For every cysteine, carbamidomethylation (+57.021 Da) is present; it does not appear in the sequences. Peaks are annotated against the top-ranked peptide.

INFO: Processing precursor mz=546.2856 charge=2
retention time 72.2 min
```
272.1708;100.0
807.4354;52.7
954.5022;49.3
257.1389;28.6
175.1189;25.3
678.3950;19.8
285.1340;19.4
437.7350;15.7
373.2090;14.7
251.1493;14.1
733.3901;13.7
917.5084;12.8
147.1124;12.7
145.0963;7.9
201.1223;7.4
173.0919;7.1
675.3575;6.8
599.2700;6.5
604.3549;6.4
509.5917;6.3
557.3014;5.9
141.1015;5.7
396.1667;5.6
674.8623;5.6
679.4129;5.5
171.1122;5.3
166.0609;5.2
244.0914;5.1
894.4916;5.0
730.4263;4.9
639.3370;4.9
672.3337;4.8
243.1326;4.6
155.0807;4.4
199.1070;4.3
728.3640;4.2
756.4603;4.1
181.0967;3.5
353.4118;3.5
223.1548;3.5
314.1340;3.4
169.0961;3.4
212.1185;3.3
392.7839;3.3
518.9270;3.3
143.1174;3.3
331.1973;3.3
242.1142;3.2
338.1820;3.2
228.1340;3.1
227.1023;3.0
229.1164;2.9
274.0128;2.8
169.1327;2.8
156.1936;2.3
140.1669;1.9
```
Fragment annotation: {"y1": 175.1189, "y2": 338.1820, "y5": 678.3950, "y6": 807.4354, "y7": 954.5022, "b2": 285.1340, "b3-H2O": 396.1667, "a2": 257.1389}
Match: HFELQVYR
Probability: 0.99
Modified residues: none
Theoretical neutral mass: 1090.5560 Da
Precursor error: +0.6 ppm
Backbone bonds with an ion: 5 of 7
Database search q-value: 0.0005
Measured neutral mass: 1090.557 Da
Stretches of unproven order: L4-V6

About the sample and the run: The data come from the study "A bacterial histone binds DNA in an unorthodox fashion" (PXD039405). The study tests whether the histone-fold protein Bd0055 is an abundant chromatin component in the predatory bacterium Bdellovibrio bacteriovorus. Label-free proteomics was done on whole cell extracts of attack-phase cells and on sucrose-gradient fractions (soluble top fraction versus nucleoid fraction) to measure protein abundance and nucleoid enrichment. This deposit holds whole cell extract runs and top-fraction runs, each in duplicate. Conditions of this sample: organism: Bdellovibrio bacteriovorus; material: cells; extract: whole cell extract; method: Q Exactive, HCD, 120 min gradient. Digest: trypsin. The technique used to fragment the peptides was HCD.